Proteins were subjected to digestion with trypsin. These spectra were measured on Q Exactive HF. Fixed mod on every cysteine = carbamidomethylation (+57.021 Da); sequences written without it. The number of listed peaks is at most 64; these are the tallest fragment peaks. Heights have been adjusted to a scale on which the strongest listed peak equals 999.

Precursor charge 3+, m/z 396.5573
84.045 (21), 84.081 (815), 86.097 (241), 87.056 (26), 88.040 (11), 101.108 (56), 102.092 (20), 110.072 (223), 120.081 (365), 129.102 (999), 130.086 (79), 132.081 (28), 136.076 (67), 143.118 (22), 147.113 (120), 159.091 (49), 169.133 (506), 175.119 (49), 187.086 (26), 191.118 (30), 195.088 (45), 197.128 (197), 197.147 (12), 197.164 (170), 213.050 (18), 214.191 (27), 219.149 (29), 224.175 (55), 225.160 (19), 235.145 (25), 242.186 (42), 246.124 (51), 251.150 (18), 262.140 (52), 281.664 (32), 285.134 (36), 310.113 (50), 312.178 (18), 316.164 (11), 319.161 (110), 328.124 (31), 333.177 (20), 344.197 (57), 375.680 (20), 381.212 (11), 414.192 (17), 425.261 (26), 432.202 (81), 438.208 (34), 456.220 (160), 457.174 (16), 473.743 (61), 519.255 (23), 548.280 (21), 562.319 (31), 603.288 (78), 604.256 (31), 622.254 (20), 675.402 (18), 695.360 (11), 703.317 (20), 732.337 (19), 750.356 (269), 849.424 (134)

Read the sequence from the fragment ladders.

With m/z 396.5573 and charge 3+, the precursor has a neutral mass of 1186.650 Da.

y ladder (C-terminus first), start = water + proton (19.018):
y1 147.113: +128.095 = K
y2 262.140: +115.027 = D
y3 319.161: +57.021 = G
y4 456.220: +137.059 = H
y5 603.288: +147.068 = F
y6 750.356: +147.068 = F
y7 849.424: +99.068 = V
Mass difference, last y ion to MH+: 338.23 = a gap of unknown composition

Partial sequence: (338.23 Da)VFFHGDK.

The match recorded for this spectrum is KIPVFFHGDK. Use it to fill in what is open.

KIP accounts for the 338.23 gap (calc. 338.232).
The peptide's calculated mass is 1186.650 Da.

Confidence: confident
Peaks accounted for:
147.11: y1
262.14: y2
319.16: y3
456.22: y4
603.29: y5
750.36: y6
375.68: y6(2+)
849.42: y7
473.74: y8(2+)
316.16: y8(3+)
242.19: b2
129.10: y1-18
130.09: y1-17
438.21: y4-18
224.18: b2-18
225.16: b2-17
101.11: a1
214.19: a2
310.11: int. HGD
344.20: int. PVF
432.20: int. FFH
84.08: K-17 immonium
86.10: L/I immonium
88.04: D immonium
110.07: H immonium
120.08: F immonium